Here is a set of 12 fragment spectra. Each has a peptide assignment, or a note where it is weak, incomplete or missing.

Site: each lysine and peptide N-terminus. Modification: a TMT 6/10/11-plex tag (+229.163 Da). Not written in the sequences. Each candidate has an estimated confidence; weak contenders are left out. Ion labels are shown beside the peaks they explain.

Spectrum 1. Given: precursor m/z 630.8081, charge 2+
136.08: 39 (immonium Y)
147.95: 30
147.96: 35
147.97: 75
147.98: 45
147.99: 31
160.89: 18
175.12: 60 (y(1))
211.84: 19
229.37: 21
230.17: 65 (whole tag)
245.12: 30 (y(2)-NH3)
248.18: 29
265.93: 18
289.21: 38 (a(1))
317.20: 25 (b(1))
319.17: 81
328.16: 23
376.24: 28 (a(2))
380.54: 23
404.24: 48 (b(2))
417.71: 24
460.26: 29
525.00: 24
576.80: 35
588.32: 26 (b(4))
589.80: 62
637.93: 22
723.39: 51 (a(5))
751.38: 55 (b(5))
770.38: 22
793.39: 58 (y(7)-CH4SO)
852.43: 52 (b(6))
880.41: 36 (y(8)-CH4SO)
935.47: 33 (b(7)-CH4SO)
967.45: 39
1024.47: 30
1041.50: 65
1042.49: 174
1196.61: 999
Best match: SSPSYTM[Oxidation]SR
How sure: very likely
Monoisotopic mass: 1259.6019 Da
Precursor error: -0.2 ppm
Measured neutral mass: 1259.602 Da

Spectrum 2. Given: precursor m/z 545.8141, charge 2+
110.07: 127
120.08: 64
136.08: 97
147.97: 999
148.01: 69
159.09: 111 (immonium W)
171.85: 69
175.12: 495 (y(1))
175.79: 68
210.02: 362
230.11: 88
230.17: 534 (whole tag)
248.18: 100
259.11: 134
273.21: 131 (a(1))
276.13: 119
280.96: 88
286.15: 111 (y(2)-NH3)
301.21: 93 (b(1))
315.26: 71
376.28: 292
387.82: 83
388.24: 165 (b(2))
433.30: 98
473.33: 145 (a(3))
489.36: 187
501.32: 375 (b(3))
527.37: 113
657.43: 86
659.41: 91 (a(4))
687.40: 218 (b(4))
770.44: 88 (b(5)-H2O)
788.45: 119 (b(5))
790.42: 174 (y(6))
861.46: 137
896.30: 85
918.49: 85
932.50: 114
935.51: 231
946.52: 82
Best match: ASLWTQR
How sure: very likely
Monoisotopic mass: 1089.6134 Da
Precursor error: +0.2 ppm
Measured neutral mass: 1089.614 Da

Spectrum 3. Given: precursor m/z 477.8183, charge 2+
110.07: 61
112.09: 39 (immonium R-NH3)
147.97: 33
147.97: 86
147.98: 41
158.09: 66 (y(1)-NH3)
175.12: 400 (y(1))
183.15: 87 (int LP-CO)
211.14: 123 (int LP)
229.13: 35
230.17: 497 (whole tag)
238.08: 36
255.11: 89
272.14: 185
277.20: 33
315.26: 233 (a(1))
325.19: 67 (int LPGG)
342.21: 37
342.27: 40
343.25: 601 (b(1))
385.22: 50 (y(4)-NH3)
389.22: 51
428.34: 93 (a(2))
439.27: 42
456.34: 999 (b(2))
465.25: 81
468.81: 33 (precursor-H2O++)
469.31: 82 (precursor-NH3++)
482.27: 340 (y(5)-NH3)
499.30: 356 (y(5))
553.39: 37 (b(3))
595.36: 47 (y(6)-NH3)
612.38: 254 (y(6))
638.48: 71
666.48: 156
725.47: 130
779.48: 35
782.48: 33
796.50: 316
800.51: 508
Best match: LLPGGLR
How sure: toss-up
Measured neutral mass: 953.622 Da

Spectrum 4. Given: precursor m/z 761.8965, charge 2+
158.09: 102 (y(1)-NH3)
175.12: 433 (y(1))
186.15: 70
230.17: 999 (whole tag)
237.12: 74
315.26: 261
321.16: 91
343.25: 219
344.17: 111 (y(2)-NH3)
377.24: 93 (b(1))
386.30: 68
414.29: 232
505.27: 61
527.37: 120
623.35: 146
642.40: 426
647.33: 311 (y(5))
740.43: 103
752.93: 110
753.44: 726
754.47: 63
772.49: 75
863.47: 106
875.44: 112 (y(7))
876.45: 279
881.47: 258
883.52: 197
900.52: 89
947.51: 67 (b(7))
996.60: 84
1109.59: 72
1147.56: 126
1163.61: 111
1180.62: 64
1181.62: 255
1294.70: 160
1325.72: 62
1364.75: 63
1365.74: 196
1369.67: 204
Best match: FGVDLDAQSWR
How sure: very likely
Monoisotopic mass: 1521.7779 Da
Precursor error: +0.4 ppm
Measured neutral mass: 1521.778 Da

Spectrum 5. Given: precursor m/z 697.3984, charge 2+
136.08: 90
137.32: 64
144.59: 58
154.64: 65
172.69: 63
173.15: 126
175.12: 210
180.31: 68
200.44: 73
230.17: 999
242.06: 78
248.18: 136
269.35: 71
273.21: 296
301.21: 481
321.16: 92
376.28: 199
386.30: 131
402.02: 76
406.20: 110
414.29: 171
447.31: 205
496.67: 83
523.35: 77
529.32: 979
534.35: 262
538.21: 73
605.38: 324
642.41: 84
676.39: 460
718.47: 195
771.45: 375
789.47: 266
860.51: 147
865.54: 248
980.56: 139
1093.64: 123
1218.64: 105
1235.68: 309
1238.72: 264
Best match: not identified
Measured neutral mass: 1392.782 Da

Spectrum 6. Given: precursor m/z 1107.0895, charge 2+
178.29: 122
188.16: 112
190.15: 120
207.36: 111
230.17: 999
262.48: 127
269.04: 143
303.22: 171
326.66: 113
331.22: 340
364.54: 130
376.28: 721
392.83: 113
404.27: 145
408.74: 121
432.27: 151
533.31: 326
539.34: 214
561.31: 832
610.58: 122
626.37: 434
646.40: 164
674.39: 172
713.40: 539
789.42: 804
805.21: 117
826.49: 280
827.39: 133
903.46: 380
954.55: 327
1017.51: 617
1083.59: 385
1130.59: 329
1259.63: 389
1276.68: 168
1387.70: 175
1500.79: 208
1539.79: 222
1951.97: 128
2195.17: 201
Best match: no peptide assigned
Measured neutral mass: 2212.164 Da

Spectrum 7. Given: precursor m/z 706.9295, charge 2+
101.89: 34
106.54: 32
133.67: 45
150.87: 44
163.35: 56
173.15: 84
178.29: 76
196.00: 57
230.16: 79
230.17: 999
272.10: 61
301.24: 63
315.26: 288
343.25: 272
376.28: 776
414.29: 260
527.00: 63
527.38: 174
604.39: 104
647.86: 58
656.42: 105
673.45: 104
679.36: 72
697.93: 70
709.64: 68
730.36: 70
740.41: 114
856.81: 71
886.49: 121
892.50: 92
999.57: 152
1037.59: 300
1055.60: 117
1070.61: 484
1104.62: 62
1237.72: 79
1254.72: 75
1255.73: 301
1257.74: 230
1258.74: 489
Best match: no reliable match
Measured neutral mass: 1411.844 Da

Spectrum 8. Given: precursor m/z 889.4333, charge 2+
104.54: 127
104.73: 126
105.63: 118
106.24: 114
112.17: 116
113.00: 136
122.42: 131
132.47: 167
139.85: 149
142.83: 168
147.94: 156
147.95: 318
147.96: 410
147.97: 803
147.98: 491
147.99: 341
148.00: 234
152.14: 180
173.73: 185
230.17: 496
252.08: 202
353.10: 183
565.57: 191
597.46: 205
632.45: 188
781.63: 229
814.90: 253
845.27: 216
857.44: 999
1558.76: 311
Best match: unidentified
Measured neutral mass: 1776.852 Da

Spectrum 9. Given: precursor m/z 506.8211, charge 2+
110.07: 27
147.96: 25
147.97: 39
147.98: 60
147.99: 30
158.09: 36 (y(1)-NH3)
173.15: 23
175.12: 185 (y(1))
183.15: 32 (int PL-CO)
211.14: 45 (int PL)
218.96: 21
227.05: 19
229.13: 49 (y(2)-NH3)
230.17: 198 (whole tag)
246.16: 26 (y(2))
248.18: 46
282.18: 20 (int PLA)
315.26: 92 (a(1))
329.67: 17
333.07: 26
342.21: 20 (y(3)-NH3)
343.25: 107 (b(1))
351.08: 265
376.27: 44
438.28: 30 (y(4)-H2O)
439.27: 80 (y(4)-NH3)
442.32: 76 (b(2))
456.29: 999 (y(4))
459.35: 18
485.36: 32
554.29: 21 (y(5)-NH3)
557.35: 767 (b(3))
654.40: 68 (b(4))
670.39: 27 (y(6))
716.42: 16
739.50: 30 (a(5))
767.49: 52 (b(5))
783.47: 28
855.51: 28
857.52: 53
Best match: IVDPLAR
How sure: very likely
Monoisotopic mass: 1011.6280 Da
Precursor error: -0.3 ppm
Measured neutral mass: 1011.628 Da

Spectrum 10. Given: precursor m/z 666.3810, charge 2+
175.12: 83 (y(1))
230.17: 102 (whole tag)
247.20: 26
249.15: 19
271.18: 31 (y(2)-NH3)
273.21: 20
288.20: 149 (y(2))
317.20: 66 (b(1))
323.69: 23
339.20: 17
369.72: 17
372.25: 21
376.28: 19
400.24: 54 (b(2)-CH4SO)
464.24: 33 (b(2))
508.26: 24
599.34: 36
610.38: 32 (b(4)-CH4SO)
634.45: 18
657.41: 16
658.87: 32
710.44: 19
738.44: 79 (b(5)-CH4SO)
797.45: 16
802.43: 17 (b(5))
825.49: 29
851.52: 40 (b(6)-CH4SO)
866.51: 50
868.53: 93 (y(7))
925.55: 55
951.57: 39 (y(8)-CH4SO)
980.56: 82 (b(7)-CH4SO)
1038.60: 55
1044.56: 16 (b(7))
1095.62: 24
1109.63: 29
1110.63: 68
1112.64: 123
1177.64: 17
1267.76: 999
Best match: SM[Oxidation]PLQLELR
How sure: likely
Measured neutral mass: 1330.747 Da

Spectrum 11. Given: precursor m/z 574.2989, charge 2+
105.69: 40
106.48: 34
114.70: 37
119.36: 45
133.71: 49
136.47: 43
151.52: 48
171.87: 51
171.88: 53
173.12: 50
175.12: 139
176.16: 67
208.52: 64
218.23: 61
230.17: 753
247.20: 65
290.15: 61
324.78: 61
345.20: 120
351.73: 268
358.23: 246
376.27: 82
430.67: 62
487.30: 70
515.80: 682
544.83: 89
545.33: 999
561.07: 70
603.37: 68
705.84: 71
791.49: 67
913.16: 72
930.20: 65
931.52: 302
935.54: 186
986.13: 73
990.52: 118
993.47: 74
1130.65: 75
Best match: unidentified
Measured neutral mass: 1146.583 Da

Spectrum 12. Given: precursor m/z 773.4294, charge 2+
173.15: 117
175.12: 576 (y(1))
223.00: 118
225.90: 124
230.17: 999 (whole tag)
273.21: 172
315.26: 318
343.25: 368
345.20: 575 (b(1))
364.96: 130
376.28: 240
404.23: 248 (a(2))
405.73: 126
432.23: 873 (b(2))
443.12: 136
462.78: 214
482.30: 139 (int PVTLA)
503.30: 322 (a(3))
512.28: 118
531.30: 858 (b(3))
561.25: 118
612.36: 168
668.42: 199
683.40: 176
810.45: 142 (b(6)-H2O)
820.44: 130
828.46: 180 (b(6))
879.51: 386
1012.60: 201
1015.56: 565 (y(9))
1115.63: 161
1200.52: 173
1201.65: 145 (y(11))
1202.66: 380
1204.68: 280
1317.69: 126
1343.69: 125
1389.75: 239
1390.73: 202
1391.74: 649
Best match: DSVPVTLAMVER
How sure: very likely
Monoisotopic mass: 1544.8435 Da
Precursor error: +0.5 ppm
Measured neutral mass: 1544.844 Da

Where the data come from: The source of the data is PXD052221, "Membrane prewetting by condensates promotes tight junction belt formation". Taxonomy: Canis lupus familiaris. The proteins were cleaved with trypsin. The mass spectrometer used for acquisition was Orbitrap Fusion Lumos.